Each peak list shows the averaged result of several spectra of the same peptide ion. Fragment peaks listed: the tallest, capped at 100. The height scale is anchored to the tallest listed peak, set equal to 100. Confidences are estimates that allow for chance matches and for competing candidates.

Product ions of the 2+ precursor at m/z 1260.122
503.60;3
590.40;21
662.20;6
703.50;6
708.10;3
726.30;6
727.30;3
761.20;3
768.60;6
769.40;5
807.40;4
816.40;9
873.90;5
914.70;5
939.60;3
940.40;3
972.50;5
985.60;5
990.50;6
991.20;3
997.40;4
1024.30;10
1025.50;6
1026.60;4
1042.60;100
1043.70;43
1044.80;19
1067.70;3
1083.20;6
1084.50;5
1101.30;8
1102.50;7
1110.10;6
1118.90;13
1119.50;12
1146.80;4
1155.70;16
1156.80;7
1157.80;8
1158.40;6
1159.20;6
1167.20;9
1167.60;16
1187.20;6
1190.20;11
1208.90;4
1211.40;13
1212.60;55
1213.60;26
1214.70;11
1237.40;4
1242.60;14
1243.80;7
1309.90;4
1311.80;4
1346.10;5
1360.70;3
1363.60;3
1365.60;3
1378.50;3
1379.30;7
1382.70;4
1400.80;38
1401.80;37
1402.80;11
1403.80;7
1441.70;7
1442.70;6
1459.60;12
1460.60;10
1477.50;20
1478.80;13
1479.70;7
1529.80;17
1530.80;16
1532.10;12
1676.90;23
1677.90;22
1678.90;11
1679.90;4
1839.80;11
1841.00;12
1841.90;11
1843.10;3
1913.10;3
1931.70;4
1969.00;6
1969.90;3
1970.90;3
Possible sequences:
1. VSGGSYEYFEGMGLPELISEVKK [0.99]
Mods: none | Explained intensity: 57% | Cleavages seen: 12 of 22 | Protein match: Dipeptide-binding protein (dppA, P23847) | Location: 135-157 | Protein's organism: Escherichia coli | Order not fixed by the main ion series: V1-S2, S5-Y6, E7-Y8, G11-M12, P15-E16, S19-K23
Interpreted peaks: 590.40 (y5), 662.20 (b7-18), 703.50 (y6), 816.40 (y7), 972.50 (b9-18), 990.50 (b9), 1042.60 (y9), 1043.70 (y9+i), 1110.10 (y19^2), 1119.50 (b10), 1155.70 (y10), 1156.80 (y10+i), 1158.40 (b11-18), 1167.20 (y21^2), 1212.60 (y11), 1213.60 (y11+i), 1382.70 (y13-18), 1400.80 (y13), 1401.80 (y13+i), 1459.60 (b14-18), 1460.60 (b14-18+i), 1477.50 (b14), 1529.80 (y14), 1530.80 (y14+i), 1676.90 (y15), 1677.90 (y15+i), 1969.00 (y17), 1969.90 (y17+i)

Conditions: Organism: Escherichia coli. Fragmentation was carried out by CID. Fragment masses are of low resolution, good to about 0.5 m/z.